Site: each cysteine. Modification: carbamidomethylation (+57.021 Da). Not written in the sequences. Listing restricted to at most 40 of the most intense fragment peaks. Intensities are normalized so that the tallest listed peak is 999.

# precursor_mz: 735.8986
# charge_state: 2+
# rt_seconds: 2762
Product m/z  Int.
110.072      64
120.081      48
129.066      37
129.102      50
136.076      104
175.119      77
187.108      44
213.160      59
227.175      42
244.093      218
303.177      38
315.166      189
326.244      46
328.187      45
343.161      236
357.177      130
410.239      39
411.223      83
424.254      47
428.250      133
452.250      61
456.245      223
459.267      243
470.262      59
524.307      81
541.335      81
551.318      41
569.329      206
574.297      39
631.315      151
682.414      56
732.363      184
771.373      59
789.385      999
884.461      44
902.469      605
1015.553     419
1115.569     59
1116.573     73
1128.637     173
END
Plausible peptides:
1) GADVLLLGTGDGVQR (secure)
Calculated monoisotopic mass: 1469.7838 Da | Intensity explained: 83% | Bonds covered: 12 of 14 | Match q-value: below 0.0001 | From protein: Ribose-5-phosphate isomerase A (rpiA, Q0K980) | Residues: 211-225 | Taxon: Cupriavidus necator
Explained peaks: y1+ at 175.119, y2+ at 303.177, y4+ at 459.267, y5+ at 574.297, y6+ at 631.315, y7+ at 732.363, y8+ at 789.385, y9+ at 902.469, y10+ at 1015.553, y11+ at 1128.637, b2+ at 129.066, b3+ at 244.093, b4+ at 343.161, b5+ at 456.245, b6+ at 569.329, b7+ at 682.414, y8-H2O+ at 771.373, y9-H2O+ at 884.461, b6-H2O+ at 551.318, a4+ at 315.166, a5+ at 428.250, a6+ at 541.335, int. VL at 213.160, int. LL at 227.175, int. VLL at 326.244, int. DVL at 328.187

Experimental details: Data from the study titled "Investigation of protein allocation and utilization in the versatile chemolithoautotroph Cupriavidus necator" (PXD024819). Taxonomy: Cupriavidus necator H16. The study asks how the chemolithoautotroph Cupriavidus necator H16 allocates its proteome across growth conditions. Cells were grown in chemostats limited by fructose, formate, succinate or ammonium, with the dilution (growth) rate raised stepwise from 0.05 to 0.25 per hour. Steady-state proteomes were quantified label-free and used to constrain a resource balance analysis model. Conditions of this sample: strain: H16 (DSM 428); genome: GCA_000009285.2; material: whole cells; setting: chemostat steady state; medium: minimal medium, ammonium limitation (fructose carbon source); dilution rate: 0.20 per hour. enzyme=trypsin. Setup: Q Exactive HF, HCD.